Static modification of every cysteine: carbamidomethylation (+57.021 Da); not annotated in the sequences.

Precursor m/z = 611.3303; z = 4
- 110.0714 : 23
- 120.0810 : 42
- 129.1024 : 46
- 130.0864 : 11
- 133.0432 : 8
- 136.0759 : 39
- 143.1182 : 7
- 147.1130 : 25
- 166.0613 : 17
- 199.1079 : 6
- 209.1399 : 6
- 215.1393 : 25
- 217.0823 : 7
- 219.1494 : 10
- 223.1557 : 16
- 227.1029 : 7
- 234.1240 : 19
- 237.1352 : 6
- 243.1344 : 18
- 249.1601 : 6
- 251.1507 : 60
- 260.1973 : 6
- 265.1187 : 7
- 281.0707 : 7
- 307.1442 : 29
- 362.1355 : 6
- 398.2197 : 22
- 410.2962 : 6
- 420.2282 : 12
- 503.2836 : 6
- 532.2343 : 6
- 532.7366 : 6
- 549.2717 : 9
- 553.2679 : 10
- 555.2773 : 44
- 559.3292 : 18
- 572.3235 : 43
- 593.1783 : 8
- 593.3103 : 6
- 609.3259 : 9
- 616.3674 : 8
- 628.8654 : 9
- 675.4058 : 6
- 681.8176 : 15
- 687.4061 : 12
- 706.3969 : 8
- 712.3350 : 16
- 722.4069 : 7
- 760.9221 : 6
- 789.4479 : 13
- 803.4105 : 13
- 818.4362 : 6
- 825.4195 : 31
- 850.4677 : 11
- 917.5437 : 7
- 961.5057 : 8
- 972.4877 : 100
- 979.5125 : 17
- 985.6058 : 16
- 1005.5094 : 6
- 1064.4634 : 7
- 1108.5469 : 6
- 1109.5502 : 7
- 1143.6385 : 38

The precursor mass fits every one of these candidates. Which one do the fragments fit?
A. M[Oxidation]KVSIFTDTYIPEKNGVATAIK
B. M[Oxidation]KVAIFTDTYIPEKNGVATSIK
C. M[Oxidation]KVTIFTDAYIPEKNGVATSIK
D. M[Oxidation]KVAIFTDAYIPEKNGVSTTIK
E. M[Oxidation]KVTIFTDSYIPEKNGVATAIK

Answer: B
The counts of b and y ions that match are 3 for A, 12 for B, 9 for C, 6 for D and 3 for E.

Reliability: 99%
Fragment matches: 129.1024 is y1-H2O, 572.3235 is y11++, 120.0810 is immonium F, 136.0759 is immonium Y, 1143.6385 is y11, 147.1130 is y1, 559.3292 is b5, 789.4479 is y8, 130.0864 is y1-NH3, 628.8654 is y12++, 706.3969 is b6, 917.5437 is y9, 675.4058 is y7, 260.1973 is y2, 760.9221 is y14++, 1005.5094 is b9-H2O, 818.4362 is y15++